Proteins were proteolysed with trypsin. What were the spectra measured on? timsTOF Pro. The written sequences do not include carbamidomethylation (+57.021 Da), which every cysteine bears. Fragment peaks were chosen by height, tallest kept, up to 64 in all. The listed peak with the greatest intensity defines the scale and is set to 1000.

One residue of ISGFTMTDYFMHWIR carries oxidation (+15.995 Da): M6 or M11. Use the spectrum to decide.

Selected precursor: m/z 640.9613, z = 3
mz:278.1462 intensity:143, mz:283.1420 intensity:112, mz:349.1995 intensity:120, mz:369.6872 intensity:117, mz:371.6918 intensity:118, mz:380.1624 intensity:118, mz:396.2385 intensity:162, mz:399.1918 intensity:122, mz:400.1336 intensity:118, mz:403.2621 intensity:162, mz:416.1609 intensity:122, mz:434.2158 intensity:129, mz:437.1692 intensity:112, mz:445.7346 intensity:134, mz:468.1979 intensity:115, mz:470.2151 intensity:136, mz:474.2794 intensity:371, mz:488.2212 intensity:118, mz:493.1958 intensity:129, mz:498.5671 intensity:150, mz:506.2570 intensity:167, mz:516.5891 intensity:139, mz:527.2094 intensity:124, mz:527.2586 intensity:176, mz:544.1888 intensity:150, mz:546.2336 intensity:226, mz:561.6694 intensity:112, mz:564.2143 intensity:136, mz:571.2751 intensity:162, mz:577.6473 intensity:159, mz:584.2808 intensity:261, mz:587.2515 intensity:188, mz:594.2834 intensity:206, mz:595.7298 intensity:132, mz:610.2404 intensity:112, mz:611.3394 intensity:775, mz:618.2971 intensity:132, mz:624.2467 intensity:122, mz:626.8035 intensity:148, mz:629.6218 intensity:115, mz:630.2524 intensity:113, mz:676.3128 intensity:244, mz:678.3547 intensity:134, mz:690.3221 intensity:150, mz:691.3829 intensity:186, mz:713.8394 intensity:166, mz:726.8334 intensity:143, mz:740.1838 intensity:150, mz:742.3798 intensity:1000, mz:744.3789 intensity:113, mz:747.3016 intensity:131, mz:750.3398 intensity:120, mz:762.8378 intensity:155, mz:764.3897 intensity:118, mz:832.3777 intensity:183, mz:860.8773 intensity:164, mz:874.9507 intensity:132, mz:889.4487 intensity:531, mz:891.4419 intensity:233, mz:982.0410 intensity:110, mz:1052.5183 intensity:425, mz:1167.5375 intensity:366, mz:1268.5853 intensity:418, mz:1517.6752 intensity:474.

The site is M6: ISGFTM(ox)TDYFMHWIR. Looking at y5 at 742.3798, y6 at 889.4487 and y7 at 1052.5183, the match is with M6, not with M11.

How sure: 0.99
Fragment matches:
y3: 474.2794
y4: 611.3394
y5: 742.3798
y5 2+: 371.6918
y6: 889.4487
y7: 1052.5183
y8: 1167.5375
y8 2+: 584.2808
y9: 1268.5853
y12 2+: 832.3777
y13 2+: 860.8773
b5: 506.2570
y11-NH3 2+: 750.3398
int(TDYF): 527.2094